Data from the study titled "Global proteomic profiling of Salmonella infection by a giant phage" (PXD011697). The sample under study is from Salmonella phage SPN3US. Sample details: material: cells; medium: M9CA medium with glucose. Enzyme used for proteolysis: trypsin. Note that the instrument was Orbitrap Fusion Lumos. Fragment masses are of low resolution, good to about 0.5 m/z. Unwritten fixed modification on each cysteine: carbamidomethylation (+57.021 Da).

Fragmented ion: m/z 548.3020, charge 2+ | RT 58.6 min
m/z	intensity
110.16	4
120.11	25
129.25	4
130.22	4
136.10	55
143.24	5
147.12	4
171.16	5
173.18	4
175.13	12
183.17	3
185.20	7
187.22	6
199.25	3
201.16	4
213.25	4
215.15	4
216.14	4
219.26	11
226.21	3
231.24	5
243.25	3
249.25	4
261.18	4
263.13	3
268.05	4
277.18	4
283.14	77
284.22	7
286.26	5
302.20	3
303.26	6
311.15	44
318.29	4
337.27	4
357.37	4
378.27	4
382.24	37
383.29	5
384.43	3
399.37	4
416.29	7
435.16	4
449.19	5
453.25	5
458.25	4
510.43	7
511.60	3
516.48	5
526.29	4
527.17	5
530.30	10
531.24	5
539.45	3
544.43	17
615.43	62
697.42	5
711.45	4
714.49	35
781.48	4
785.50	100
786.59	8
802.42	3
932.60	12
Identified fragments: 175.13 = y1, 303.26 = y2, 416.29 = y3, 544.43 = y4, 615.43 = y5, 714.49 = y6, 785.50 = y7, 932.60 = y8, 311.15 = b2, 382.24 = b3, 286.26 = y2-NH3, 399.37 = y3-NH3, 697.42 = y6-NH3, 283.14 = a2, 120.11 = imm(F), 383.29 = b3 isotope, 786.59 = y7 isotope
Peptide call: YFAVAQIQR
Confidence in the match: 99%
Competing matches: none in contention
PTMs: none
Molecular formula: C51H78N14O13
Theoretical neutral mass: 1094.5873 Da
Share of listed intensity explained: 64%
Bond coverage: 8 of 8
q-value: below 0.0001
Order not shown by the fragments: none